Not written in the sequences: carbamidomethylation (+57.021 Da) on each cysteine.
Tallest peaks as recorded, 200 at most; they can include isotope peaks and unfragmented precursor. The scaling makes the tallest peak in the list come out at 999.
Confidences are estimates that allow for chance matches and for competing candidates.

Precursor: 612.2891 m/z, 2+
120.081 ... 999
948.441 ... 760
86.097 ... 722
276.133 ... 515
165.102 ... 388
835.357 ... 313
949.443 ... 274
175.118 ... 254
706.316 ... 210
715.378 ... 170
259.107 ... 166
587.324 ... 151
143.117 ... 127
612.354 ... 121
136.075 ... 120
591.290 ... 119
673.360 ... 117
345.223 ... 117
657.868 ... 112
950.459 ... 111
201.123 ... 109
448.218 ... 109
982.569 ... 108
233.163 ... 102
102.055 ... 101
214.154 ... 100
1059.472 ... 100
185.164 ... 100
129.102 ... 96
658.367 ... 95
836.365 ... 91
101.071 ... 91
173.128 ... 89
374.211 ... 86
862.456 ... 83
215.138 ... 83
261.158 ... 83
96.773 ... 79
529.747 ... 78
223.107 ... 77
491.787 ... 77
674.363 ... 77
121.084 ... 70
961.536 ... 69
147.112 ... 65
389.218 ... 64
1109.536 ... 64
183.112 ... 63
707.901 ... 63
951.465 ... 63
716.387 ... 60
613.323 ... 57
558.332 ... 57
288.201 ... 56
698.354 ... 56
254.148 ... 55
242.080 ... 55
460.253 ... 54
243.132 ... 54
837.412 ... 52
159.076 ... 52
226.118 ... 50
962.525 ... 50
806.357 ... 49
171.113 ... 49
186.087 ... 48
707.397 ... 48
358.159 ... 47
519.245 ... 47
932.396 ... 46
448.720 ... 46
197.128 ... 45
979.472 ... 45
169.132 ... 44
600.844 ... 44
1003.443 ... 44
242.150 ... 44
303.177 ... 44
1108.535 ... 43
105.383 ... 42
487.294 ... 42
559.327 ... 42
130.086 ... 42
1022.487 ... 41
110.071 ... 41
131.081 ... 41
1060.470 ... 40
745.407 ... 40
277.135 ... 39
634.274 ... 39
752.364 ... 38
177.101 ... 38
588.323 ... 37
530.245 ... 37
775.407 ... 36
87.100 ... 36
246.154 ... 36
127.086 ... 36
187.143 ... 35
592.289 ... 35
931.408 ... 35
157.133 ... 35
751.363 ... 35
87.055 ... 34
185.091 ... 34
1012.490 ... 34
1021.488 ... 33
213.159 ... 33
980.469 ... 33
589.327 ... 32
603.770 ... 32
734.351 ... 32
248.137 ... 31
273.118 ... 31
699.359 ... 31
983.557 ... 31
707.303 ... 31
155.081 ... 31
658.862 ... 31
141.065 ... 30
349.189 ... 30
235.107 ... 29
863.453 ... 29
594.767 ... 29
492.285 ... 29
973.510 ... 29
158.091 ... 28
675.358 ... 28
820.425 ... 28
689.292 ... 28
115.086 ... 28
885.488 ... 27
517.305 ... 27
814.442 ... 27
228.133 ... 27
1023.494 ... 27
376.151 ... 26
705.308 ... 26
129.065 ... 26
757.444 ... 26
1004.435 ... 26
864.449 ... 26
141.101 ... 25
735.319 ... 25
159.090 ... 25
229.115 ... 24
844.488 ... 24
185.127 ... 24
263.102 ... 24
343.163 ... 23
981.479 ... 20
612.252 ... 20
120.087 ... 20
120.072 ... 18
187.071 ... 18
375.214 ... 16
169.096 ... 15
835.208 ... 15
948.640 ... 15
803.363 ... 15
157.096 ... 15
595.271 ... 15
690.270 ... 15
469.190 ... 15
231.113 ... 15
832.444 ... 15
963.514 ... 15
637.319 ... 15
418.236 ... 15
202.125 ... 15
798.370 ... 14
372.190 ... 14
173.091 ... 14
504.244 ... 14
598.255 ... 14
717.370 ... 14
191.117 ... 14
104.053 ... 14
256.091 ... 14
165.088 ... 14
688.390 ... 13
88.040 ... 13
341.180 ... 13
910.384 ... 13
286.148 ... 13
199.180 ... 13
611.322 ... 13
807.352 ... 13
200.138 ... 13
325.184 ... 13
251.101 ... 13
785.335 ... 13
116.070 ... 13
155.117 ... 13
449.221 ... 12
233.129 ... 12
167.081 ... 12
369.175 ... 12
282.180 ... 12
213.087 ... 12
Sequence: FQLEDMDVAR - 0.99
Precursor error: -1.3 ppm
Share of listed intensity explained: 47%
Backbone bonds with an ion: 8 of 9
Measured neutral mass: 1222.564 Da
Order not fixed by the main ion series: F1-Q2
Annotated peaks: 175.118 y1, 246.154 y2, 345.223 y3, 460.253 y4, 591.290 y5, 706.316 y6, 835.357 y7, 948.441 y8, 276.133 b2, 389.218 b3, 158.091 y1-NH3, 689.292 y6-NH3, 931.408 y8-NH3, 1059.472 y9-NH3, 529.747 y9-H2O²⁺, 259.107 b2-NH3, 372.190 b3-NH3, 248.137 a2, 603.770 precursor-NH3²⁺, 143.117 int. VA-CO, 171.113 int. VA, 214.154 int. QL-CO, 215.138 int. LE-CO, 242.150 int. QL, 243.132 int. LE, 358.159 int. LED, 86.097 Imm-L/I, 88.040 Imm-D, 101.071 Imm-Q, 102.055 Imm-E, 104.053 Imm-M, 120.081 Imm-F, 87.100 Imm-L/I M+1, 121.084 Imm-F M+1, 277.135 b2 M+1, 530.245 y9-H2O²⁺ M+1, 592.289 y5 M+1, 836.365 y7 M+1, 949.443 y8 M+1, 1060.470 y9-NH3 M+1

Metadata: Conditions of this sample: organism: Synechococcus; treatment: cyanophage infection. Cleaved with trypsin. Mass spectrometer: Q Exactive. Fragmentation method: HCD.